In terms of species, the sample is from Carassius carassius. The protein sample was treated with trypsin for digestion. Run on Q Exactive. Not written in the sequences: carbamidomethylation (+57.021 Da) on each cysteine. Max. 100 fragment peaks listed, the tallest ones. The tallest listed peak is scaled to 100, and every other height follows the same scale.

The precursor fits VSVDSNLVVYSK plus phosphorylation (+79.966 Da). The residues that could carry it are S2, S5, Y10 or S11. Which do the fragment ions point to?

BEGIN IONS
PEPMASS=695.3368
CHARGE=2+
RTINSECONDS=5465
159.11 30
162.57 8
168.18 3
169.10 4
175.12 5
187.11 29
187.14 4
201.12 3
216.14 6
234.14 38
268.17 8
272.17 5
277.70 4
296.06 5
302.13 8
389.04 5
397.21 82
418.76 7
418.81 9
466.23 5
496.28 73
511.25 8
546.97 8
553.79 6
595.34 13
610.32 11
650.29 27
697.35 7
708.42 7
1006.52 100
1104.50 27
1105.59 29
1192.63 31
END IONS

The fragment evidence, b2 at 187.11 and y9 at 1104.50, agrees with S5 but not with S2. For y3 at 397.21, y4 at 496.28 and y5 at 595.34, S5 gives a match and placement on Y10 gives none. Take y2 at 234.14, y3 at 397.21 and y4 at 496.28: this evidence fits S5 and not S11. The site is S5, that is, VSVDS(+79.97)NLVVYSK.

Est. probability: 99%
Assigned peaks: a2 = 159.11, b2-H2O = 169.10, b2 = 187.11, y2-H2O = 216.14, y2 = 234.14, b3-H2O = 268.17, int. SVD = 302.13, y3 = 397.21, y4 = 496.28, y5 = 595.34, b7-H3PO4 = 697.35, y6 = 708.42, y9-H3PO4 = 1006.52, y9 = 1104.50, y10-H3PO4 = 1105.59, y11-H3PO4 = 1192.63